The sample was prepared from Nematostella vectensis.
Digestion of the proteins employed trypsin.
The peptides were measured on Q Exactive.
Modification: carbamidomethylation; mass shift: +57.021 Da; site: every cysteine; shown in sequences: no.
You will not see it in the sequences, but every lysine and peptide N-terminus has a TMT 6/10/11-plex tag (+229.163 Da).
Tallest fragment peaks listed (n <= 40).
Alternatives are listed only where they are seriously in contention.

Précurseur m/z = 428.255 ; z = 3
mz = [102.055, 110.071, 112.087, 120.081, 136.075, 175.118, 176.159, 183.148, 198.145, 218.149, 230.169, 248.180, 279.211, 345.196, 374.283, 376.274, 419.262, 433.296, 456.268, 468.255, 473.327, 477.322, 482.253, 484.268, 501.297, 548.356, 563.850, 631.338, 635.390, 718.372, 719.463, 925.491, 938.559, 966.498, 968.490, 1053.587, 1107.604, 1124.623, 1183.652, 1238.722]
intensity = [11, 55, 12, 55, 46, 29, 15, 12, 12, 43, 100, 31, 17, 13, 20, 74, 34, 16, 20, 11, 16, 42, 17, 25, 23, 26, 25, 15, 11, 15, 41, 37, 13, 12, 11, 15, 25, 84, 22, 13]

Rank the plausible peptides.
* DRFSATK (0.99)

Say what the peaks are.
[(112.087, "immonium R-NH3"), (120.081, "immonium F"), (230.169, "intact tag"), (345.196, "b1"), (376.274, "y1"), (477.322, "y2"), (484.268, "b2-NH3"), (501.297, "b2"), (548.356, "y3"), (631.338, "b3-NH3"), (635.390, "y4"), (718.372, "b4-NH3"), (938.559, "y6")]

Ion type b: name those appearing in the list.
b1 and b2.

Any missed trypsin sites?
1, namely after R2.

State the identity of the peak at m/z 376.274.
Ion y1 is the peak at m/z 376.274: the last residue (K), charge 1+.

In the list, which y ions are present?
y1, y2, y3, y4 and y6.